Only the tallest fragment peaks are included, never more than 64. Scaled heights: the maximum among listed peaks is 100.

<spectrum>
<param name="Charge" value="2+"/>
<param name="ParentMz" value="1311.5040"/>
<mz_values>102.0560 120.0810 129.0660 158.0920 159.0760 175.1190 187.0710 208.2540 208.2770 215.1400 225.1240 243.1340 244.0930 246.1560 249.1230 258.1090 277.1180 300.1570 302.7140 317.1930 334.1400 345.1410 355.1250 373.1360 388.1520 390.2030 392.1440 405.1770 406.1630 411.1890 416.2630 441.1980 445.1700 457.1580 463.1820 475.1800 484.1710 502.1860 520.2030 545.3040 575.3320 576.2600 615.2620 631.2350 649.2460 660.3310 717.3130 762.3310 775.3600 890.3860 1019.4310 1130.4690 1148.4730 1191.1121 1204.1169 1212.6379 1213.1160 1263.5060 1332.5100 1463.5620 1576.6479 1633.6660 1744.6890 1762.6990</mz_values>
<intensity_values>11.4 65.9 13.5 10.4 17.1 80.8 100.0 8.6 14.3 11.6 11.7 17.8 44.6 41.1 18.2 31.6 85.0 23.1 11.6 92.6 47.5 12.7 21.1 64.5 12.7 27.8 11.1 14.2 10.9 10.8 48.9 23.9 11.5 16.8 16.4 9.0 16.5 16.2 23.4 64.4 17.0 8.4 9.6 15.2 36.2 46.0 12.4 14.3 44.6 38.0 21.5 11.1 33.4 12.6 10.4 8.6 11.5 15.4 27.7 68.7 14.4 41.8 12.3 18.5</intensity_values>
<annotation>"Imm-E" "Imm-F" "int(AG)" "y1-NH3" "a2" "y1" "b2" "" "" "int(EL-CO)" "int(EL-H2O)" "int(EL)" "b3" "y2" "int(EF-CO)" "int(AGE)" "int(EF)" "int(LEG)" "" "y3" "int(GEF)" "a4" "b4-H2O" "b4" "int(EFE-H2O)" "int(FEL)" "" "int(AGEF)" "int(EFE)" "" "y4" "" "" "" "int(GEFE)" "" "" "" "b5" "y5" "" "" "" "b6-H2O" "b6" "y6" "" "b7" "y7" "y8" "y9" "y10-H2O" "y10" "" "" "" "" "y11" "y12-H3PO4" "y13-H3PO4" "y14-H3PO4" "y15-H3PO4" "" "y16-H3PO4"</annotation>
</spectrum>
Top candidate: DAGEFELEGLMS[+79.9663]DEEDDDEVAAR
Confidence: firm, 99%
Modified residues: phosphorylation on S12
Chemical formula: C103H157N26O50PS
Precursor error: -2.5 ppm
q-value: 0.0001
Protein: YTP1 (NCU07739, Q7S0V3)
Position in protein: 475-497
Neutral mass: 2620.993 Da
Stretches of unproven order: D1-A2, E8-S12

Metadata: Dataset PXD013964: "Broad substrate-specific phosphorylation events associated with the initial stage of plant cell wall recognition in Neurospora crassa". Species sampled: Neurospora crassa. The proteins underwent trypsin digestion. The instrument in this experiment was Q Exactive.